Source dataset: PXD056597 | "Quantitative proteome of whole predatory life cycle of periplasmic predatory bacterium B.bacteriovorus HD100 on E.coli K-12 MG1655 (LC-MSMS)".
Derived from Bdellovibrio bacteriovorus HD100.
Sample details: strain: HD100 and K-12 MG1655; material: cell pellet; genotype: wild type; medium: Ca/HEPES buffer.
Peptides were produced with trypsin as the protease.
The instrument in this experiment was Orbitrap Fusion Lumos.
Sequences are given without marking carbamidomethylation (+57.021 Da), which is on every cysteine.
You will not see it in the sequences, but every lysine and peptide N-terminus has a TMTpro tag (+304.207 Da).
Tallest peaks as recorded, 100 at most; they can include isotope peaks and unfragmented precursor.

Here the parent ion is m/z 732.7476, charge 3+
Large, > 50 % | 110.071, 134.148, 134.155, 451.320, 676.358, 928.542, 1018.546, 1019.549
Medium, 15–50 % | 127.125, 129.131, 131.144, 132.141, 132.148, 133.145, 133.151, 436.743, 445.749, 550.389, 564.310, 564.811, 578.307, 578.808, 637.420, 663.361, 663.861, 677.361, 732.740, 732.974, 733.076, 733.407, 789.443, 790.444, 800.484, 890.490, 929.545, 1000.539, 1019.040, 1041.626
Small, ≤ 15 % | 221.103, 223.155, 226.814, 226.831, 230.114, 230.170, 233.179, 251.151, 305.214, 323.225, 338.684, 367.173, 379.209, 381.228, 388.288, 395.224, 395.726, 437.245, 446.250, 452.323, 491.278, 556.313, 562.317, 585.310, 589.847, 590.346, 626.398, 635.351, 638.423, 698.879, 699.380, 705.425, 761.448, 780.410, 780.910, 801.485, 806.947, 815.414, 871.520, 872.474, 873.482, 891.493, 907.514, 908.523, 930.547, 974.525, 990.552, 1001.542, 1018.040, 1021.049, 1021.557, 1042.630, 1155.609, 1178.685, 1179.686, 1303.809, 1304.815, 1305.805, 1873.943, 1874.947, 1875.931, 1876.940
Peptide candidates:
#1 GEAGGITQHIGAYSVK (prob. 0.99)
Formula: C85[13C]14H160N22[15N]4O29
Error: +0.6 ppm
Cleavages seen: 13 of 15
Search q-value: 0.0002
From protein: Translation initiation factor IF-2 (infB, Q6MMS6)
Position in protein: 499-514
Observed mass: 2195.221 Da
Stretches of unproven order: G1-E2
Fragment assignments: y1 (451.320), y2 (550.389), y3 (637.420), y4 (800.484), y5 (871.520), y6 (928.542), y7 (1041.626), y8 (1178.685), y8^2 (589.847), b2 (491.278), b3 (562.317), b5 (676.358), b6 (789.443), b7 (890.490), b8 (1018.546), b9 (1155.609), b9^2 (578.307), b11^2 (663.361), b12^2 (698.879), b13^2 (780.410), b7-H2O (872.474), b8-H2O (1000.539), b14-NH3^2 (815.414), a6 (761.448), a8 (990.552), int(HI-CO) (223.155), int(TQ) (230.114), int(HI) (251.151), int(TQH) (367.173), int(QHI) (379.209), immonium H (110.071), tag ion (305.214), reporter (127.125), reporter (129.131), reporter (131.144), reporter (132.141), reporter (132.148), reporter (133.145), reporter (133.151), reporter (134.148), reporter (134.155), y1 iso1 (452.323), b9^2 iso1 (578.808), y8^2 iso1 (590.346), y3 iso1 (638.423), b11^2 iso1 (663.861), b5 iso1 (677.361), b12^2 iso1 (699.380), b13^2 iso1 (780.910), b6 iso1 (790.444), y4 iso1 (801.485), b7-H2O iso1 (873.482), b7 iso1 (891.493), y6 iso1 (929.545), y6 iso2 (930.547), b8-H2O iso1 (1001.542), b8 iso1 (1019.549), y7 iso1 (1042.630), y8 iso1 (1179.686)